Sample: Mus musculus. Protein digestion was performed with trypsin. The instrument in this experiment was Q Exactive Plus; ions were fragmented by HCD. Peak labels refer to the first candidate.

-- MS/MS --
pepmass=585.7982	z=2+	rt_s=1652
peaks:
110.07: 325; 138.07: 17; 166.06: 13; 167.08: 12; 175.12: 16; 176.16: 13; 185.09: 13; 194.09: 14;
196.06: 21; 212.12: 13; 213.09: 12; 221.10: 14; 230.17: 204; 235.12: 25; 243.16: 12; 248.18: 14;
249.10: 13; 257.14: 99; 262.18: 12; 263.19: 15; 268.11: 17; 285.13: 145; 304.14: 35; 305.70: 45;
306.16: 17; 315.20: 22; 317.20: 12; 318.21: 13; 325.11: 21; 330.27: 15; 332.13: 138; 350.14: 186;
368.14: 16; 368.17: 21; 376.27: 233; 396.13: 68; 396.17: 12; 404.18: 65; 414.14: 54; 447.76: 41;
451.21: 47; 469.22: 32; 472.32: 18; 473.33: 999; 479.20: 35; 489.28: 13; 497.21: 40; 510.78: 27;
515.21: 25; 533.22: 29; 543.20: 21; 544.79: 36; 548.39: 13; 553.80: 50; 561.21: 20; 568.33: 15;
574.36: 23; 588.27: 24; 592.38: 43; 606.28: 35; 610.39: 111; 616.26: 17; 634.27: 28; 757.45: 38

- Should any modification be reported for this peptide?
  Yes, namely oxidation on M2 and a TMT 6/10/11-plex tag on K7.

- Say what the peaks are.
  376.27 (y1 +K[TMT6plex]); 473.33 (y2 +P); 610.39 (y3 +H); 757.45 (y4 +F); 447.76 (y5²⁺ +H); 414.14 (b3 +EM[Oxidation]H); 561.21 (b4 +F); 592.38 (y3-H2O); 213.09 (b2-CH4SO); 350.14 (b3-CH4SO); 396.13 (b3-H2O); 497.21 (b4-CH4SO); 543.20 (b4-H2O); 634.27 (b5-CH4SO); 533.22 (a4); 553.80 (precursor-CH4SO²⁺); 235.12 (internal HP); 257.14 (internal HF-CO); 285.13 (internal HF); 110.07 (imm H); 230.17 (cleaved tag)

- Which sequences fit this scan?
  {"EM[Oxidation]HFHPK[TMT6plex]": "99%"}

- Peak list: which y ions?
  y1, y2, y3, y4 and y5.

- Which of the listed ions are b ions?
  b3 and b4.

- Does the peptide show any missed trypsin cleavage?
  Missed sites: 0.

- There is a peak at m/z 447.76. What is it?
  m/z: 447.76 | Ion: y5²⁺ | Description: the last 5 residues (HFHPK), charge 2+